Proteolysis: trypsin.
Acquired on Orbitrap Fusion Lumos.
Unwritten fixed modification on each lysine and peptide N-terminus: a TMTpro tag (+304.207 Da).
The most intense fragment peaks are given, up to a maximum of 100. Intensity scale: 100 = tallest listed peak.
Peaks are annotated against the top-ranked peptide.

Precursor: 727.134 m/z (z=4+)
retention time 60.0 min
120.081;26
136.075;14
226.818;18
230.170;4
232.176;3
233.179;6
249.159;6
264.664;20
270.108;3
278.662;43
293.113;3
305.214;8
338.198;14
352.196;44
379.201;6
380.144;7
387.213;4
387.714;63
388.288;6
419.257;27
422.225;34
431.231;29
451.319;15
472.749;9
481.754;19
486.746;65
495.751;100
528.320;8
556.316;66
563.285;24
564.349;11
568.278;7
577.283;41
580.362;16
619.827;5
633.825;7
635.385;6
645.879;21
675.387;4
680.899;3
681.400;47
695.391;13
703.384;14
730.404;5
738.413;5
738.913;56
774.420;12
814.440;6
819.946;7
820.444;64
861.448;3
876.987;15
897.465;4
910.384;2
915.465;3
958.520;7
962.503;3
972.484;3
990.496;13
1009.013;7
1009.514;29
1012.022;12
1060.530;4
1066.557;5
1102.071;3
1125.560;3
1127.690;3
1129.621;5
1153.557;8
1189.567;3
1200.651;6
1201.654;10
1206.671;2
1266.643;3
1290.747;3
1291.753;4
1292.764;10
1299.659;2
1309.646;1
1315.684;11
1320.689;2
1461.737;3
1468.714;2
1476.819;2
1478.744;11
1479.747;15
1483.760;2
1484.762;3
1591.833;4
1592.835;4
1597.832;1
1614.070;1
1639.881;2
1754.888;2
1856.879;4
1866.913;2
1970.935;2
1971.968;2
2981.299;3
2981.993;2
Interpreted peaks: 120.081 = F immonium; 136.075 = Y immonium; 278.662 = b2++; 293.113 = internal EY; 305.214 = tag ion; 352.196 = b3++; 379.201 = b4-NH3++; 380.144 = internal SEY; 387.714 = b4++; 419.257 = b1; 422.225 = b5-H2O++; 431.231 = b5++; 451.319 = y1; 486.746 = b6-H2O++; 495.751 = b6++; 528.320 = a2; 556.316 = b2; 564.349 = y4++; 568.278 = b7-H2O++; 577.283 = b7++; 580.362 = y2; 633.825 = b8++; 645.879 = y5++; 675.387 = a3; 681.400 = y6++; 695.391 = y3; 703.384 = b3; 730.404 = y7-NH3++; 738.913 = y7++; 774.420 = b4; 820.444 = y8++; 861.448 = b5; 876.987 = y9++; 958.520 = y10++; 962.503 = a6; 972.484 = b6-H2O; 990.496 = b6; 1066.557 = y12++; 1102.071 = y13++; 1125.560 = a7; 1127.690 = y4; 1153.557 = b7; 1266.643 = b8; 1290.747 = y5; 1291.753 = y5 iso1; 1476.819 = y7; 1639.881 = y8
Candidate sequences: {"NHFASEYIYN(deam)AYKDEK": "99%"}
Mods: deamidation on N10
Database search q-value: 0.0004
Order not fixed by the main ion series: none